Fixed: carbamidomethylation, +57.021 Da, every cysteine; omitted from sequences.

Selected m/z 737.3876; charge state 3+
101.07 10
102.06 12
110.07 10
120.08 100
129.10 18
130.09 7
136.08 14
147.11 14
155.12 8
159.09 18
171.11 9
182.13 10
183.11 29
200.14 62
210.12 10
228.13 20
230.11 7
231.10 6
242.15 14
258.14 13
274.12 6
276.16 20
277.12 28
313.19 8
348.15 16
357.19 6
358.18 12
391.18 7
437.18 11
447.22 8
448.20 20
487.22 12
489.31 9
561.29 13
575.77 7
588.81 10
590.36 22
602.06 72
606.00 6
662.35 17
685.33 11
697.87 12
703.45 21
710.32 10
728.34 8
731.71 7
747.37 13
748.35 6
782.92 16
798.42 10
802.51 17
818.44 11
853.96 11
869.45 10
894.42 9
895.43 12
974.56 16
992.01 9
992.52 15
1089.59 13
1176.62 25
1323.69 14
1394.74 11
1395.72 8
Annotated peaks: imm. F at 120.08, a2 at 200.14, internal FE at 277.12, y11 at 1176.62, y5 at 590.36, y6 at 703.45, b2 at 228.13, y1-H2O at 129.10, y12²⁺ at 662.35, y7 at 802.51, y15²⁺ at 782.92, y9 at 974.56, internal FEA at 348.15, y12 at 1323.69, y1 at 147.11, internal AGL at 242.15, y10 at 1089.59, b3-NH3 at 358.18, imm. E at 102.06, b4-NH3 at 487.22, y13²⁺ at 697.87, y16²⁺ at 818.44, y17²⁺ at 853.96, b7-H2O at 685.33, y13 at 1394.74, b9-H2O at 869.45, y11²⁺ at 588.81, a1 at 101.07, b2-H2O at 210.12, b8-H2O at 798.42, y19²⁺ at 992.01, y4 at 489.31, internal GL at 171.11, internal AAGL at 313.19, prec-NH3³⁺ at 731.71, y1-NH3 at 130.09, b3-H2O at 357.19
Putative peptide: QVFEAAGLAFSDGDVLTSVRK (0.99)
Formula: C98H156N26O32; Intensity explained: 63%; Cleavages seen: 14 of 20; Protein: C4a anaphylatoxin (A0ABI7YU38); Location: 749-769; Residues the ladder does not order: Q1-V2, F3-E4, G7-L8, G13-D14, S18-R20

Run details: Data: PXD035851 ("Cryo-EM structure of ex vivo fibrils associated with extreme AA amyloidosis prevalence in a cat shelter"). The sample derives from Felis catus. Kidney amyloid fibrils extracted by collagenase digestion, Tris-EDTA homogenisation and water extraction; urea/DTT solubilised, alkylated, trypsin digested, C18 cleanup; nanoLC C18 70 min gradient, Q Exactive positive mode, top-10 HCD DDA. Conditions of this sample: strain: domestic short hair; material: kidney; health: AA amyloidosis with renal failure; setting: animal shelter. Digestion enzyme: trypsin. MS instrument: Q Exactive | fragmentation: HCD.